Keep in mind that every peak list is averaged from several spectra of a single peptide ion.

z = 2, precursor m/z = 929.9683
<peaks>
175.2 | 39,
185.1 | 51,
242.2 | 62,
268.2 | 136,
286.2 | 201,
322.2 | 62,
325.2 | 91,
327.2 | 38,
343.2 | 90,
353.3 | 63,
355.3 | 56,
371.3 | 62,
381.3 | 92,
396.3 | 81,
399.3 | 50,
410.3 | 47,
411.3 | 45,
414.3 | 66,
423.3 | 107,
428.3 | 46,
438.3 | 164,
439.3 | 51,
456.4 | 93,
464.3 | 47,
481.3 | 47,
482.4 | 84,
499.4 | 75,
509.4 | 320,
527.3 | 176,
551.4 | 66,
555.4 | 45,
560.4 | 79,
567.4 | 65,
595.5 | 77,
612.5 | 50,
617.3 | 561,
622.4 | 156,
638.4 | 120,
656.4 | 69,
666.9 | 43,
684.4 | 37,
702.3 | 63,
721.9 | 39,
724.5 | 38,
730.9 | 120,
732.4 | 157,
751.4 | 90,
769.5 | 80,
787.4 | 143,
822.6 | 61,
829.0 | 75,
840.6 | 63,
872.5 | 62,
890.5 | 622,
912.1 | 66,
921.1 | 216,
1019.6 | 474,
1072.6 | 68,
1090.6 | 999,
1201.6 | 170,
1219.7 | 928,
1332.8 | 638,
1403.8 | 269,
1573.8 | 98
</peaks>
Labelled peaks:
175.2 → y1
322.2 → y2
423.3 → y3
560.4 → y4
617.3 → y5
732.4 → y6
890.5 → y8
1019.6 → y9
1090.6 → y10
1219.7 → y11
1332.8 → y12
666.9 → y12 2+
1403.8 → y13
702.3 → y13 2+
730.9 → y14 2+
1573.8 → y15
787.4 → y15 2+
185.1 → b2
286.2 → b3
399.3 → b4
456.4 → b5
527.3 → b6
769.5 → b8
840.6 → b9
872.5 → y8-H2O
1072.6 → y10-H2O
1201.6 → y11-H2O
721.9 → y14-H2O 2+
829.0 → y16-H2O 2+
268.2 → b3-H2O
381.3 → b4-H2O
438.3 → b5-H2O
509.4 → b6-H2O
622.4 → b7-H2O
751.4 → b8-H2O
822.6 → b9-H2O
371.3 → a4
428.3 → a5
499.4 → a6
612.5 → a7
921.1 → precursor-H2O 2+
439.3 → b5-H2O isotope
Interpretation: LATLGALEAEGTDGHTFR - 0.99
Monoisotopic mass: 1857.9221 Da | Explained intensity: 85% | Backbone bonds with an ion: 15 of 17 | Taxon: Rattus norvegicus | Order not fixed by the main ion series: L1-A2, G11-T12

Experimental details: Organism of origin: Rattus norvegicus. Ion dissociation was performed by CID. Fragment masses are of low resolution, good to about 0.5 m/z.